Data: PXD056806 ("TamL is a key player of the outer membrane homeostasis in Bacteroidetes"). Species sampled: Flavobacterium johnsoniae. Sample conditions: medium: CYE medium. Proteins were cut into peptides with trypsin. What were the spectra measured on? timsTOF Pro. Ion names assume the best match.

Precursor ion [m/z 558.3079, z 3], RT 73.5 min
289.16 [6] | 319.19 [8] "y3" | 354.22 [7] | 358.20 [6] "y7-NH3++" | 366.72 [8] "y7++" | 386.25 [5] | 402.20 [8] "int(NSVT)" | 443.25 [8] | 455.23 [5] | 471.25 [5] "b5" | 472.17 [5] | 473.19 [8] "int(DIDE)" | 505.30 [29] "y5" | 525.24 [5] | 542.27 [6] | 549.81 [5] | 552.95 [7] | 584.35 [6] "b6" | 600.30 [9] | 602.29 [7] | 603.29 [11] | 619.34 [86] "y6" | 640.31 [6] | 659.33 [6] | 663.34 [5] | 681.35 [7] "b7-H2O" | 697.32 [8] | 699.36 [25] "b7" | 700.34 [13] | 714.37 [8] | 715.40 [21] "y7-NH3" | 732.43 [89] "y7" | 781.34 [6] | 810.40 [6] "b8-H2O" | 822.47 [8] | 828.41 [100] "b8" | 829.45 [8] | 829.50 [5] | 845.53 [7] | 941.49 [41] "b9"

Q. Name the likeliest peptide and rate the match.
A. GAVKDIDEILNSVTAK (near certain)

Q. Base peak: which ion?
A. What appears at m/z 828.41 is b8, namely the first 8 residues (GAVKDIDE), charge 1+.